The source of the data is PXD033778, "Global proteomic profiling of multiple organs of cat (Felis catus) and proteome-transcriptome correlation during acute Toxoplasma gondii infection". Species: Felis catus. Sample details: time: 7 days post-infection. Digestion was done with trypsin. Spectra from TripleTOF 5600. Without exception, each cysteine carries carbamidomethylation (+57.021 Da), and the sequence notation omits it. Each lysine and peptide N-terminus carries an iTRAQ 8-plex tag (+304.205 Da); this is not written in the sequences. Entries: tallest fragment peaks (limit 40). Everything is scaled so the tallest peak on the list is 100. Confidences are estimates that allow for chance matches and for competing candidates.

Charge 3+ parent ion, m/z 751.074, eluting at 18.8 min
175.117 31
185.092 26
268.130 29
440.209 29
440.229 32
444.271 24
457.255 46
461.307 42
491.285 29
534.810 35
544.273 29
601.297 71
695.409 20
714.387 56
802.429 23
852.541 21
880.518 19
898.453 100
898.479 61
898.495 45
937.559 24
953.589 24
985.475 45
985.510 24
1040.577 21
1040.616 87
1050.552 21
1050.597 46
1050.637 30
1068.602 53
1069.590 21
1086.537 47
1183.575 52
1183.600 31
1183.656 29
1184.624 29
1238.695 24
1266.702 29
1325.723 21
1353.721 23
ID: RPPGPATSPTSPSLGSPGQR
Confidence: 0.99
Calculated mass: 2250.2023 Da; Matched intensity: 52%; Bonds covered: 12 of 19; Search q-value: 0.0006; From protein: 1-phosphatidylinositol 4,5-bisphosphate phosphodiesterase (PLCB3, A0ABI8ANY7); Protein's organism: Felis catus; Neutral mass: 2250.200 Da; Stretches of unproven order: P2-A6, P12-S13, P17-Q19
Marked peaks:
* 601.297 = y6
* 898.479 = y9
* 714.387 = y7
* 1068.602 = b8
* 1086.537 = y11
* 457.255 = y4
* 1050.597 = b8-H2O
* 461.307 = b1
* 534.810 = b8 2+
* 440.229 = y4-NH3
* 175.117 = y1
* 1183.600 = y12
* 491.285 = b7 2+
* 1266.702 = b10
* 544.273 = y5
* 1238.695 = a10
* 985.510 = y10
* 1353.721 = b11
* 695.409 = b4-NH3
* 880.518 = b6